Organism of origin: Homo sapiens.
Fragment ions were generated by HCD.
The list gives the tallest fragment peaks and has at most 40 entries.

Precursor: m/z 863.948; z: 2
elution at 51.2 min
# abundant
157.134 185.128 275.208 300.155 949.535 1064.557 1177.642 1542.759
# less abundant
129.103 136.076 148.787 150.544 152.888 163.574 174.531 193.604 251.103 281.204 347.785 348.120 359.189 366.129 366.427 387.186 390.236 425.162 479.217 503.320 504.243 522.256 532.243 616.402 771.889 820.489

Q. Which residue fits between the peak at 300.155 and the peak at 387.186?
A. A difference of 87.031 is observed; it matches serine (S), residue mass 87.032.

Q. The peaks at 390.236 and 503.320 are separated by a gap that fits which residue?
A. Difference 113.084, in line with leucine or isoleucine (L/I) (residue mass 113.084).

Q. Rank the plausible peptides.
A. LADSYLDEGFLLDKK (99%)

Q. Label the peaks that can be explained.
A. y1-H2O at 129.103 | Y immonium at 136.076 | a2 at 157.134 | b2 at 185.128 | int(SY) at 251.103 | y2 at 275.208 | b3 at 300.155 | int(DSY-H2O) at 348.120 | int(DSY) at 366.129 | b4 at 387.186 | y3 at 390.236 | int(DSYL) at 479.217 | y4 at 503.320 | b5-H2O at 532.243 | y5 at 616.402 | y13 2+ at 771.889 | y7 at 820.489 | y8 at 949.535 | y9 at 1064.557 | y10 at 1177.642 | y13 at 1542.759

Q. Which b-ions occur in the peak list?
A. b2, b3 and b4.